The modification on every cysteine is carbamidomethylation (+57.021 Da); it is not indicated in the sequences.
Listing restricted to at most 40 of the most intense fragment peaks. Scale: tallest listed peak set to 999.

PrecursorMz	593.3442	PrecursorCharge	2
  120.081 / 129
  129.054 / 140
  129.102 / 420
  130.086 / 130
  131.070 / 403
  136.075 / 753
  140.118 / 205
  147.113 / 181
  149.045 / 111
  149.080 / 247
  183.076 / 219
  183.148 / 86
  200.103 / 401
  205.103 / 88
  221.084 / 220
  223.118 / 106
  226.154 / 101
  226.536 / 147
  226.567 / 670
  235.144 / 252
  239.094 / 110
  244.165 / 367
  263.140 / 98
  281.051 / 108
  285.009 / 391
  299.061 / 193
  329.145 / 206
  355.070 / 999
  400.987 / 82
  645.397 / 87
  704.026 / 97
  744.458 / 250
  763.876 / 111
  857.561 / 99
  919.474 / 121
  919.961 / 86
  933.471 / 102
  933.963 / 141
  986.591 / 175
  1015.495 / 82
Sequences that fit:
* AQEIVQSIVAK (0.99)
Modifications: none | Calculated monoisotopic mass: 1184.6765 Da | Intensity explained: 24% | Precursor neutral mass: 1184.674 Da | Residues the ladder does not order: A1-Q2, Q6-A10
Ions assigned: 147.113 -> y1, 645.397 -> y6, 744.458 -> y7, 857.561 -> y8, 986.591 -> y9, 200.103 -> b2, 329.145 -> b3, 129.102 -> y1-H2O, 130.086 -> y1-NH3, 183.076 -> b2-NH3

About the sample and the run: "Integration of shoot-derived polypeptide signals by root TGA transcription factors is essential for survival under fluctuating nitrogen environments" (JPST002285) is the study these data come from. The sample material stems from Arabidopsis thaliana. Digest: trypsin. Run on Orbitrap Exploris 480, fragmented with HCD.